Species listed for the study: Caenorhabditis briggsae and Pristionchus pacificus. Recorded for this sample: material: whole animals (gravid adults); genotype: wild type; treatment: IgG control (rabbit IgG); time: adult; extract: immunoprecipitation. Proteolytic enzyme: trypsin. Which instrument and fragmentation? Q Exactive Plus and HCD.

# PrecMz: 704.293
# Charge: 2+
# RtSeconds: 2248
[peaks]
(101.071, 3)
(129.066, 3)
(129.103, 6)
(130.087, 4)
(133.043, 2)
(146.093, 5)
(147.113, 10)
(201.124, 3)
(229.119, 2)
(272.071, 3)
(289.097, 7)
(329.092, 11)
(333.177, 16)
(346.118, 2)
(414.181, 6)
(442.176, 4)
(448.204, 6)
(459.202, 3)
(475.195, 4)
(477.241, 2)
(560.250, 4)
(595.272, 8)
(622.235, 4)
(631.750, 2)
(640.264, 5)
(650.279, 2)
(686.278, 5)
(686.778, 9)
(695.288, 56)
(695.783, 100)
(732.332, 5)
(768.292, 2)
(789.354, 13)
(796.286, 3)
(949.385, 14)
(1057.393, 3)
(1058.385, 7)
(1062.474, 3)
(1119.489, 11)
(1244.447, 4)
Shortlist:
  QC[Carbamidomethyl]GLC[Carbamidomethyl]GHFDGEK	0.50
  QC[Carbamidomethyl]GIC[Carbamidomethyl]GHFDGEK	0.50
Leucine and isoleucine cannot be told apart here.
Neutral mass: 1406.571 Da
What each peak is under the best match: 695.78 = p-NH3 2+ | 695.29 = p-H2O 2+ | 333.18 = y3 | 949.39 = y8 | 789.35 = y7 | 329.09 = b3-NH3 | 1119.49 = y10 | 147.11 = y1 | 595.27 = y5 | 1058.39 = b9-NH3 | 289.10 = b2 | 448.20 = y4 | 129.10 = y1-H2O | 640.26 = y11 2+ | 732.33 = y6 | 1244.45 = b11-NH3 | 442.18 = b4-NH3 | 560.25 = y10 2+ | 622.24 = b11-H2O 2+ | 130.09 = y1-NH3 | 475.20 = y8 2+ | 1057.39 = b9-H2O | 272.07 = b2-NH3 | 796.29 = b7-NH3 | 101.07 = a1 | 1062.47 = y9 | 459.20 = b4 | 346.12 = b3 | 631.75 = y11-NH3 2+ | 133.04 = imm C(cam)